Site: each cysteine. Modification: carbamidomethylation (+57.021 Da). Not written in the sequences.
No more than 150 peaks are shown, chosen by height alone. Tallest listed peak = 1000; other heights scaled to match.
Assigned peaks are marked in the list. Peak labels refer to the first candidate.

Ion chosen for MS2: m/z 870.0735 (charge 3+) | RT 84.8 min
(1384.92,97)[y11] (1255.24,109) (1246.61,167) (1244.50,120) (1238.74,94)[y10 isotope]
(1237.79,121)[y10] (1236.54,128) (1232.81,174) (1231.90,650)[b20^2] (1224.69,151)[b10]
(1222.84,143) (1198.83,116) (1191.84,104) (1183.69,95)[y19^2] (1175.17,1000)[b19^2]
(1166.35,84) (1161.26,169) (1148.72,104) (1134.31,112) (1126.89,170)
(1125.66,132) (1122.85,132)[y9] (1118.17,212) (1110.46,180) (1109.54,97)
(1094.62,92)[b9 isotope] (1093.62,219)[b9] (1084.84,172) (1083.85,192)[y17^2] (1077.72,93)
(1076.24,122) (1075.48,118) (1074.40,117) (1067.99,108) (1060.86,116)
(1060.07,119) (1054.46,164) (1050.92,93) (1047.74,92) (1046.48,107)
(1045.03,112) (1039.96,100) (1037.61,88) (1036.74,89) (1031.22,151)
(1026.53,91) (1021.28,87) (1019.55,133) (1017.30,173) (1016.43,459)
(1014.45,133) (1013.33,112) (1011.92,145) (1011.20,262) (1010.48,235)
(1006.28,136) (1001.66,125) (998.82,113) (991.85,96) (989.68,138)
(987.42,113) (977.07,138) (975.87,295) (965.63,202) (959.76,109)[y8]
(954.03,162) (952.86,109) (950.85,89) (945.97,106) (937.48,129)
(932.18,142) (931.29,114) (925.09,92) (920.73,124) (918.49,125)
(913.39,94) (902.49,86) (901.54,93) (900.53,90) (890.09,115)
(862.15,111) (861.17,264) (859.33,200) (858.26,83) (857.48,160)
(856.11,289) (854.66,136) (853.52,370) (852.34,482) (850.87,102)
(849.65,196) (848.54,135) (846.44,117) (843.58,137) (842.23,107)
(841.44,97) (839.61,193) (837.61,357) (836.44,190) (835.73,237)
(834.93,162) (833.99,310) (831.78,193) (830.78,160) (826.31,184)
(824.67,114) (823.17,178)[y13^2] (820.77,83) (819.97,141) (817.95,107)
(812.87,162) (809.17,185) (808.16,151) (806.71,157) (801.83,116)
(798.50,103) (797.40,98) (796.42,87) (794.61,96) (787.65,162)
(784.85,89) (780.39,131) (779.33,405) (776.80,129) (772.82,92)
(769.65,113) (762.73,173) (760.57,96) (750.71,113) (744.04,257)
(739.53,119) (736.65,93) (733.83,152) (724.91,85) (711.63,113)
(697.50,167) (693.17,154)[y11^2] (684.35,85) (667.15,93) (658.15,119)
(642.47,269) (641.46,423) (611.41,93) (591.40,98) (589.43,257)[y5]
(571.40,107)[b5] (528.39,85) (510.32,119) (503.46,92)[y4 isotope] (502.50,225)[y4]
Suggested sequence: ELAEQYETEMFDYEQLSELLK (prob. 0.99)
Calculated monoisotopic mass: 2607.1938 Da
Precursor mass error: +1.9 ppm
Organism: Mus musculus
Neutral mass: 2607.199 Da
Order not fixed by the main ion series: E1-L2, A3-E4, Y6-T8, E14-L16, E18-L19

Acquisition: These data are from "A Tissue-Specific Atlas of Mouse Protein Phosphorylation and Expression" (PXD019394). The sample material stems from Mus musculus. The sample: run type: fraction series; material: brain; extract: whole proteome, in-gel tryptic digest; fraction: 3. The proteins underwent trypsin digestion. Instrument = LTQ Orbitrap; fragmentation = CID. MS2 resolution: low (0.5 m/z tolerance).